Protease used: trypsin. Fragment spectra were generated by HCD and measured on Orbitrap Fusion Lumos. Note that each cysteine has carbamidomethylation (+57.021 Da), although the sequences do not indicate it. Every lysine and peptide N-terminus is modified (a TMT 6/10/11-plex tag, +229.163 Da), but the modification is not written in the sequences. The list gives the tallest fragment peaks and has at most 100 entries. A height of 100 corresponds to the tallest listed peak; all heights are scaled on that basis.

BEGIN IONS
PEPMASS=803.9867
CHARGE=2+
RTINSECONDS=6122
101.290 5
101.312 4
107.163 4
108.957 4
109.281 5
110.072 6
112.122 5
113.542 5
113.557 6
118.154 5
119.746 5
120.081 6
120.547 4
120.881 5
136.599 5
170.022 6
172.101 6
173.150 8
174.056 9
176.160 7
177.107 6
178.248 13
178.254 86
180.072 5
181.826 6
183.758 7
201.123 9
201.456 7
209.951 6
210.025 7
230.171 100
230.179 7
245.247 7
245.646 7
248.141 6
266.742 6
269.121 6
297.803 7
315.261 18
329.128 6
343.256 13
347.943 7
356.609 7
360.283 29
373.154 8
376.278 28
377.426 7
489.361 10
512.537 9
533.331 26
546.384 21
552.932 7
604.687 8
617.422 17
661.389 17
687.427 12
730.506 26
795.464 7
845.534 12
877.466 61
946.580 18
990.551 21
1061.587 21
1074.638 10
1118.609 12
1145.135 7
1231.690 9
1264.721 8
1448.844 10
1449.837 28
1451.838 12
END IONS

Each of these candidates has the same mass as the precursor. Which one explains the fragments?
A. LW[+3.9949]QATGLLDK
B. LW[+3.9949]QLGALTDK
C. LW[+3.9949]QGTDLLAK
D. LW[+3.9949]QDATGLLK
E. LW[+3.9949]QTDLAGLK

E, LW[+3.9949]QTDLAGLK.

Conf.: fairly high, 90%
Ions assigned: 230.171 = cleaved tag | 877.466 = b5 | 376.278 = y1 | 533.331 = b2 | 730.506 = y5 | 546.384 = y3 | 990.551 = b6 | 1061.587 = b7 | 315.261 = a1 | 946.580 = y7 | 617.422 = y4 | 661.389 = b3 | 343.256 = b1 | 1118.609 = b8 | 845.534 = y6 | 489.361 = y2 | 1074.638 = y8 | 1231.690 = b9 | 1264.721 = y9